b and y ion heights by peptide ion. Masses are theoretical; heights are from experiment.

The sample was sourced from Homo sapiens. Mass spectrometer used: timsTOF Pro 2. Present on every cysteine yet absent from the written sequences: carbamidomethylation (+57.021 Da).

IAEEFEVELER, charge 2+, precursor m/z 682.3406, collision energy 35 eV
304.162 | 72 "y2"
314.171 | 50 "b3"
417.246 | 49 "y3"
443.214 | 40 "b4"
546.288 | 36 "y4"
590.282 | 100 "b5"
645.357 | 63 "y5"
719.325 | 69 "b6"
774.399 | 57 "y6"
818.393 | 28 "b7"
921.468 | 68 "y7"
947.436 | 36 "b8"
1050.510 | 50 "y8"
1179.553 | 53 "y9"
1250.590 | 63 "y10"

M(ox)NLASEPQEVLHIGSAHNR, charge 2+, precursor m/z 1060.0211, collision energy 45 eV
662.281 | 75 "b6"
754.395 | 73 "y7"
891.454 | 100 "y8"
1457.761 | 22 "y13"
1586.803 | 77 "y14"

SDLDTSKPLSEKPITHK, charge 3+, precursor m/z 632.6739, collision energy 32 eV
431.177 | 86 "b4"
575.335 | 92 "y10^2"
595.356 | 100 "y5"
682.898 | 49 "y12^2"
733.422 | 61 "y13^2"
790.936 | 29 "y14^2"
847.478 | 20 "y15^2"
852.494 | 87 "y7"
875.455 | 56 "b16^2"

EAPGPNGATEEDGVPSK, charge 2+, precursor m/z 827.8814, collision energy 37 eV
331.198 | 100 "y3"
487.287 | 90 "y5"
566.257 | 62 "b6"
602.314 | 70 "y6"
795.363 | 70 "b9"
961.447 | 61 "y9"
1089.506 | 68 "y11"
1168.475 | 53 "b12"
1300.602 | 42 "y13"
1324.565 | 29 "b14"

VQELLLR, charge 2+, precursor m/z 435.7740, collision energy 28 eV
288.203 | 28 "y2"
357.177 | 43 "b3"
401.287 | 38 "y3"
514.371 | 23 "y4"
643.414 | 100 "y5"
771.472 | 29 "y6"